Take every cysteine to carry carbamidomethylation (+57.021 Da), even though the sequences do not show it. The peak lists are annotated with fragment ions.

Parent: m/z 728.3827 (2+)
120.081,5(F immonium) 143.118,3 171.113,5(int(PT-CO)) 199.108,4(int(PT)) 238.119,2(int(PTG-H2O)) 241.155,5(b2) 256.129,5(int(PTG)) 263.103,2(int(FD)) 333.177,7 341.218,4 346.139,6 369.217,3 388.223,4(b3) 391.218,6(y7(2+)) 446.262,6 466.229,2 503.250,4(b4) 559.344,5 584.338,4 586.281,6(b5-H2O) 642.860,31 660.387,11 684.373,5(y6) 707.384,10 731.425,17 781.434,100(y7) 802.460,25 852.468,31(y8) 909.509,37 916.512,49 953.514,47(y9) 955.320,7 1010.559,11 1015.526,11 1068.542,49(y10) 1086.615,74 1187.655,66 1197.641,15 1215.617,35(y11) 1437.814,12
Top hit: (fo)-IVFDTAPTGHTLR, probability 80% / none of these, probability 20%
Neutral mass: 1454.751 Da

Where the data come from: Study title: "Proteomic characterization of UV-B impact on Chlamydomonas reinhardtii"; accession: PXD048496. Sample species: Chlamydomonas reinhardtii. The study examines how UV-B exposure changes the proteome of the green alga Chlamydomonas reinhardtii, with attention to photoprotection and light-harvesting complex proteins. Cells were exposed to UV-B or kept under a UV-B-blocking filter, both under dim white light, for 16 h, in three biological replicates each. The sample: material: cells, membrane-enriched pellet; treatment: UV-B; time: 16 h; medium: High Salt Medium. The proteins underwent trypsin digestion. Instrument: Q Exactive HF.